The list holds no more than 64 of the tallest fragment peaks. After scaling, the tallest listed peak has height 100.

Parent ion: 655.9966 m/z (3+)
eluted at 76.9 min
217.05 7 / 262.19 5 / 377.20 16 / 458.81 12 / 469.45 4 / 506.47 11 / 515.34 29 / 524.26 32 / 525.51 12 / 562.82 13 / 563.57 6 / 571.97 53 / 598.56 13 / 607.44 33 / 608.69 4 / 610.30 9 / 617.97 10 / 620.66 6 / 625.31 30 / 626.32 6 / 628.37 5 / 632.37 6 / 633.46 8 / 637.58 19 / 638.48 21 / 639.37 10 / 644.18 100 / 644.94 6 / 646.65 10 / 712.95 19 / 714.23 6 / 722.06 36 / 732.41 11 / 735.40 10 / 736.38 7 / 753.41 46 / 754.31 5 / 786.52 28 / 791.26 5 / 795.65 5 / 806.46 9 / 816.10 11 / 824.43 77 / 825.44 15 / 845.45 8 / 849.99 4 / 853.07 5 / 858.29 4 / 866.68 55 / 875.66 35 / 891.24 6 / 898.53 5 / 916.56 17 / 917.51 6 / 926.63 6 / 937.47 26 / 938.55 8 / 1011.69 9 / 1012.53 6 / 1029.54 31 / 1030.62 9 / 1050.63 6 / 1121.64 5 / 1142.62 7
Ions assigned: 217.05 [b2], 262.19 [y2], 377.20 [y3], 458.81 [b9++], 469.45 [y8++], 506.47 [b10-H2O++], 515.34 [b10++], 524.26 [y4], 562.82 [b11-H2O++], 571.97 [b11++], 598.56 [b12-H2O++], 607.44 [b12++], 617.97 [y11++], 625.31 [y5], 626.32 [y5 iso1], 712.95 [b14-H2O++], 714.23 [b7-H2O], 722.06 [b14++], 732.41 [b7], 735.40 [y6-H2O], 753.41 [y6], 754.31 [y6 iso1], 786.52 [b15-H2O++], 795.65 [b15++], 806.46 [y7-H2O], 816.10 [y15-H2O++], 824.43 [y7], 825.44 [y7 iso1], 845.45 [b8], 853.07 [b16++], 866.68 [y16-H2O++], 875.66 [y16++], 898.53 [b9-H2O], 916.56 [b9], 917.51 [b9 iso1], 937.47 [y8], 938.55 [y8 iso1], 1029.54 [b10], 1030.62 [b10 iso1], 1050.63 [y9], 1121.64 [y10], 1142.62 [b11]
Peptide call: SETSNNVLALLAQTFDDK
Confidence in the match: near certain
Modified residues: none; Chemical formula: C84H136N22O32; Calculated monoisotopic mass: 1964.9691 Da; Intensity explained: 74%

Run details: Taxon: Clostridioides difficile 050-P50-2011. Proteins were proteolysed with trypsin. Spectra were recorded on LTQ Orbitrap Elite using CID fragmentation. MS2 resolution: low (0.5 m/z tolerance).